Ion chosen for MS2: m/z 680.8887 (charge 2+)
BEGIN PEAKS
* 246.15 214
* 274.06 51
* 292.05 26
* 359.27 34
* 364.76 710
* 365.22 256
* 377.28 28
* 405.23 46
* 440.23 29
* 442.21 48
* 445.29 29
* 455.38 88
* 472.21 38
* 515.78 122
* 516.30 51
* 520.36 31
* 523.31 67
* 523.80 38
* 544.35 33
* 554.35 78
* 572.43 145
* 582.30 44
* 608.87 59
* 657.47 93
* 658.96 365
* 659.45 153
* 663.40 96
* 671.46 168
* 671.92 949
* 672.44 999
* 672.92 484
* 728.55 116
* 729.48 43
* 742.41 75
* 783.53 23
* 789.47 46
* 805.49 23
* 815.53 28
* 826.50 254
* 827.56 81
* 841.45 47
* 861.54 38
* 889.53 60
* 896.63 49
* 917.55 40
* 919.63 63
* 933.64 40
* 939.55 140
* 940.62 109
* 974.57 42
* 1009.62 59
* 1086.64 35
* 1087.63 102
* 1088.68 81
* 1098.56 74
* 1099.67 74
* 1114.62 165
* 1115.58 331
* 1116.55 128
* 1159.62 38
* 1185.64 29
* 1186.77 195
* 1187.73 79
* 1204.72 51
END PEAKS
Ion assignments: 292.05: b3, 364.76: y6^2+, 377.28: a4, 405.23: b4, 554.35: y5-H2O, 572.43: y5, 671.92: p-H2O^2+, 728.55: y6, 729.48: y6 13C, 789.47: b7, 826.50: y7-NH3, 827.56: y7-NH3 13C, 889.53: a8, 917.55: b8, 939.55: y8-NH3, 974.57: b9, 1087.63: b10, 1088.68: b10 13C, 1186.77: b11, 1187.73: b11 13C
Peptide call: GSFLIDRQGIVR
Estimated confidence: 99%
Chemical formula: C60H101N19O17 | Error: +0.4 ppm | Cleavages seen: 8 of 11 | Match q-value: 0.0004 | Protein: Thioredoxin peroxidase (BAE27_10645, A0A1E7YS80) | Protein positions: 127-138 | Measured neutral mass: 1359.763 Da | Order not shown by the fragments: G1-F3, I5-D6

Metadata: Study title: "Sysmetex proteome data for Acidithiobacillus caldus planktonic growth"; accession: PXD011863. In terms of species, the sample is from Acidithiobacillus caldus. Part of a biomining project studying planktonic and mineral-attached (biofilm) cells of acidophilic bacteria during chalcopyrite bioleaching, alone or in combinations and inoculation orders. This dataset holds proteomes of planktonic Acidithiobacillus caldus cells. Sample details: material: planktonic cells. Enzyme: trypsin. MS instrument: LTQ Orbitrap Elite. Fragment m/z values are accurate only to about 0.5.